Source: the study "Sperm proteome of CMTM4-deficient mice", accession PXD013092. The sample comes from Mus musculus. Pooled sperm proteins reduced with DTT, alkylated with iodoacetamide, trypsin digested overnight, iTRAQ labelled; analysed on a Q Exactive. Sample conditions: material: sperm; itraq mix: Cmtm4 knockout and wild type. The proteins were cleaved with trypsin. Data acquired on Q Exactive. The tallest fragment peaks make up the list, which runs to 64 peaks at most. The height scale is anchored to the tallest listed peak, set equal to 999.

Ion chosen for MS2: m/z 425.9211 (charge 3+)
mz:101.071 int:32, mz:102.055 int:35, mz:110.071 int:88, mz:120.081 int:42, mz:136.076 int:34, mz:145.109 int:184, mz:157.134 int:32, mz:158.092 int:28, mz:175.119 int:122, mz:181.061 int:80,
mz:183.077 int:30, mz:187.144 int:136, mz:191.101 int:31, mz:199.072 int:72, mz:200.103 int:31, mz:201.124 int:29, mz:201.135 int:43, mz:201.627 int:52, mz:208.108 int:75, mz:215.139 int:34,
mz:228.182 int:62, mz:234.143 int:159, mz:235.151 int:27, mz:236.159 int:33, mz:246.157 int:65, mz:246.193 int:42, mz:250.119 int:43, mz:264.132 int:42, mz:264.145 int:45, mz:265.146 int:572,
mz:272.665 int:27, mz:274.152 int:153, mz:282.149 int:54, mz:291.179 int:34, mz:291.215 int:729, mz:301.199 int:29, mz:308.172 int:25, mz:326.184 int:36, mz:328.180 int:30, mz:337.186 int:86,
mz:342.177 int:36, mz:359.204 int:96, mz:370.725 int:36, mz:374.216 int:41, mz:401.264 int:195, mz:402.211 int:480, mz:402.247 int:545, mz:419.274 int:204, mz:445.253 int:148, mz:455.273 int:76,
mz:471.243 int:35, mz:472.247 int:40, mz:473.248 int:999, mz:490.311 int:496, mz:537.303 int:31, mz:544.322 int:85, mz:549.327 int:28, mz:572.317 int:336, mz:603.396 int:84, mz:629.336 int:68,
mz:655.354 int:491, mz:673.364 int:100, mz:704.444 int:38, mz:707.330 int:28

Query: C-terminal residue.
K (lysine).

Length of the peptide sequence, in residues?
9 residues in total.

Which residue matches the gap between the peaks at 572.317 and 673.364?
Here the gap is 101.047, a match for threonine (T) with its residue mass of 101.048.

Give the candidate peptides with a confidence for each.
[+144.1021]-EQAVTLAQK[+144.1021] (0.99)

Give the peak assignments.
b3 at 473.248, y1 at 291.215, y2-NH3 at 402.247, y3 at 490.311, b5-H2O at 655.354, b2 at 402.211, b4 at 572.317, y2 at 419.274, y2-H2O at 401.264, tag ion at 145.109, b1 at 274.152, a3 at 445.253, internal TL-CO at 187.144, b5 at 673.364, a4 at 544.322, y4 at 603.396, a1 at 246.157, y2-NH3(2+) at 201.627, a2 at 374.216, y5 at 704.444, imm. E at 102.055, internal TL at 215.139, imm. Q at 101.071, internal QA at 200.103, internal VT at 201.124

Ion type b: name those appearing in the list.
b1, b2, b3, b4 and b5.